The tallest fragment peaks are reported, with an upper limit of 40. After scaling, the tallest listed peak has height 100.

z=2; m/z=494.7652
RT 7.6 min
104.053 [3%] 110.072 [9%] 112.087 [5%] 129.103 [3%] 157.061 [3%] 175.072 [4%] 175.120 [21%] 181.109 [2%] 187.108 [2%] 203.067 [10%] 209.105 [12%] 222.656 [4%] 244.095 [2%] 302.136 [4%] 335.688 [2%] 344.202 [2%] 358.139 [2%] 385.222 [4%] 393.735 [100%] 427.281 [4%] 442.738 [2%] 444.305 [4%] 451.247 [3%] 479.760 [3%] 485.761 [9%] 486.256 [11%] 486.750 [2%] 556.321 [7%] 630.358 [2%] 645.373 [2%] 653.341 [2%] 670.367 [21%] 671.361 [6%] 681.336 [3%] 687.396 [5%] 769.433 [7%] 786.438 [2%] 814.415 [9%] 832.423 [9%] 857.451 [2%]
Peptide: SDVNELRR - 99%
Ion assignments:
175.120  y1
444.305  y3
687.396  y5
344.202  y5^2
393.735  y6^2
451.247  y7^2
203.067  b2
302.136  b3
814.415  b7
427.281  y3-NH3
556.321  y4-NH3
670.367  y5-NH3
335.688  y5-NH3^2
769.433  y6-NH3
385.222  y6-NH3^2
442.738  y7-NH3^2
175.072  a2
485.761  precursor-H2O^2
486.256  precursor-NH3^2
244.095  int NE
112.087  imm R-NH3

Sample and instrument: Recorded for this sample: material: cells; genotype: wild type; treatment: electron donor: ethanol; dose: 20 mM; medium: sulfate basal medium with cobalt and vitamin B12; time: mid-exponential phase. Protein digestion was performed with trypsin. How were the spectra acquired? On Orbitrap Exploris 480, using HCD.